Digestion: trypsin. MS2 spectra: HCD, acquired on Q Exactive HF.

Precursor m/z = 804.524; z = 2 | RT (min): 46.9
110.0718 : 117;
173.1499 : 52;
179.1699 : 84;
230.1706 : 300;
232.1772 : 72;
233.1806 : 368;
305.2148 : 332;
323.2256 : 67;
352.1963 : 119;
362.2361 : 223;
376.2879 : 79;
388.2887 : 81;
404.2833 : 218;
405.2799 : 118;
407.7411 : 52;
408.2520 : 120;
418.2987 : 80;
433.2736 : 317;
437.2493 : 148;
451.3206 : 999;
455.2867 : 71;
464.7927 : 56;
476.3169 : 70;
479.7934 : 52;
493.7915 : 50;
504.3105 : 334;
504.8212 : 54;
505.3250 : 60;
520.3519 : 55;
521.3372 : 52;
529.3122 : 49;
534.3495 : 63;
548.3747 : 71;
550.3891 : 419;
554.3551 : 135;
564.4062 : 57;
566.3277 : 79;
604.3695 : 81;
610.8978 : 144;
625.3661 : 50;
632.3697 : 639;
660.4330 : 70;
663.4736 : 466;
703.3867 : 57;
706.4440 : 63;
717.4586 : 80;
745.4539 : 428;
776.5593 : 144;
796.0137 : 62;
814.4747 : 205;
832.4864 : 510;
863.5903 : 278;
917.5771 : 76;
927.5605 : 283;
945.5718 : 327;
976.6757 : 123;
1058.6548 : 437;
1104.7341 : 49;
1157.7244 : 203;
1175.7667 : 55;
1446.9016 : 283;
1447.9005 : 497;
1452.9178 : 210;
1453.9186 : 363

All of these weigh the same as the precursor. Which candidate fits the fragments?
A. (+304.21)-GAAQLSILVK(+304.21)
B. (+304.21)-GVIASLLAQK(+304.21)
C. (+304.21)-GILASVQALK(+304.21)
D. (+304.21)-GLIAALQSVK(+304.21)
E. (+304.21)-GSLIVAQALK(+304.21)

Option A: (+304.21)-GAAQLSILVK(+304.21). b and y ions matched in the spectrum: 17 for A, 3 for B, 4 for C, 5 for D and 4 for E.

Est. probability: 0.99
Annotation: 451.3206 (y1), 550.3891 (y2), 663.4736 (y3), 776.5593 (y4), 863.5903 (y5), 976.6757 (y6), 1104.7341 (y7), 1175.7667 (y8), 362.2361 (b1), 433.2736 (b2), 504.3105 (b3), 632.3697 (b4), 745.4539 (b5), 832.4864 (b6), 945.5718 (b7), 1058.6548 (b8), 1157.7244 (b9), 814.4747 (b6-H2O), 927.5605 (b7-H2O), 405.2799 (a2), 476.3169 (a3), 717.4586 (a5), 917.5771 (a7), 796.0137 (p-NH3++), 305.2148 (intact tag)